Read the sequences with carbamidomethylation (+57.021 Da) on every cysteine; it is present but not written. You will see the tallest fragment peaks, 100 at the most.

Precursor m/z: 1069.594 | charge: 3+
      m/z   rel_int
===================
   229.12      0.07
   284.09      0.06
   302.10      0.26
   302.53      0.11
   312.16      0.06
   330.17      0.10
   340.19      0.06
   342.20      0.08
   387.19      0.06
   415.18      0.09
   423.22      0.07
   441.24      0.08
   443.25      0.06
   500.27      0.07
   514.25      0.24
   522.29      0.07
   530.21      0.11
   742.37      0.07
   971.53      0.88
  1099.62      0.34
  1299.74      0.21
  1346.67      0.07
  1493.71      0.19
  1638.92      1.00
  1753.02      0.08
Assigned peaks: y10 at 971.53; y11 +K at 1099.62; y13 +TV at 1299.74; y16 +PLE at 1638.92; b3 +VIE at 342.20; b5 +GD at 514.25; internal DL at 229.12; internal EGD-H2O at 284.09; internal EGD at 302.10; internal LDT-H2O at 312.16; internal LDT at 330.17; internal PLE at 340.19; internal LDTG at 387.19; internal IEGD at 415.18; internal PLET at 441.24; internal LIES at 443.25
Suggested sequence: VIEGDLDTGLIESLLPLETVKPSASQLAAAR
Confidence in the match: 0.60
Not ruled out: other (0.40)
Precursor neutral mass: 3205.760 Da

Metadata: Sample from Microbacterium sp. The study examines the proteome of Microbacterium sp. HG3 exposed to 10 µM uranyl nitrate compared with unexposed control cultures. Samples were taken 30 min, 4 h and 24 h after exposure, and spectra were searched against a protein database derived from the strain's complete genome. Conditions of this sample: strain: HG3. The protease used was trypsin. Data were collected on Q Exactive HF.